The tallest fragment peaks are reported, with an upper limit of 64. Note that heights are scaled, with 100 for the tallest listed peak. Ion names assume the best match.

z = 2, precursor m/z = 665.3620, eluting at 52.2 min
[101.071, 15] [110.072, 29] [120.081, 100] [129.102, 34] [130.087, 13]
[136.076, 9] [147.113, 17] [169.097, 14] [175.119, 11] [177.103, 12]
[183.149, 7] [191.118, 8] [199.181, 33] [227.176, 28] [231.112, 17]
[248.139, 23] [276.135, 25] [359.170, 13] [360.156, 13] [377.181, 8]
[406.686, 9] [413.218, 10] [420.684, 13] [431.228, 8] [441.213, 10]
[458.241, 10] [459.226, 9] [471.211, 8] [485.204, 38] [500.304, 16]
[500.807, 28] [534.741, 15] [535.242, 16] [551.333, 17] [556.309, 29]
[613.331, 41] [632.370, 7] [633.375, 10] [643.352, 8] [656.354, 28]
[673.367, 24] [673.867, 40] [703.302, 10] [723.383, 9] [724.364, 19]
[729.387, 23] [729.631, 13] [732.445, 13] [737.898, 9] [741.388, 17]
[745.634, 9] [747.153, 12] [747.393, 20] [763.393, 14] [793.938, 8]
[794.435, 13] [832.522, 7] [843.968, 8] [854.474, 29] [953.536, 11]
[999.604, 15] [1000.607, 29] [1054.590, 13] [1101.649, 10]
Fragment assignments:
  101.071 a1
  120.081 imm. F
  129.102 y1-H2O
  130.087 y1-NH3
  147.113 y1
  248.139 a2
  276.135 b2
  359.170 b3-H2O
  360.156 b3-NH3
  377.181 b3
  458.241 b4-H2O
  459.226 b4-NH3
  556.309 y6
  613.331 y7
  656.354 prec-H2O 2+
  723.383 y8-H2O
  724.364 y8-NH3
  741.388 y8
  854.474 y9
  953.536 y10
  1054.590 y11
Matches:
  QFTVIQGPPGTGK (99%)
Modifications: none | Chemical formula: C60H96N16O18 | Precursor error: +0.4 ppm | Matched intensity: 42% | Backbone bonds with an ion: 7 of 12 | Species: Mus musculus | Measured neutral mass: 1328.709 Da

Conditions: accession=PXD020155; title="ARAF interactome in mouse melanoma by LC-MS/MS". The sample was prepared from Mus musculus. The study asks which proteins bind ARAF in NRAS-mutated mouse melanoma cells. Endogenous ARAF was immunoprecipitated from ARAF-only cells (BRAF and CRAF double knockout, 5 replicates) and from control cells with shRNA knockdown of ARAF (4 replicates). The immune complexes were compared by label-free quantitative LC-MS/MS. The sample: strain: NRAS-mutated mouse melanoma cells; material: cultured melanoma cells; medium: HAM F-12 with 10% fetal bovine serum; extract: anti-ARAF immunoprecipitation, on-bead tryptic digest. The peptides result from digestion with trypsin. Instrument: Q Exactive HF-X, HCD.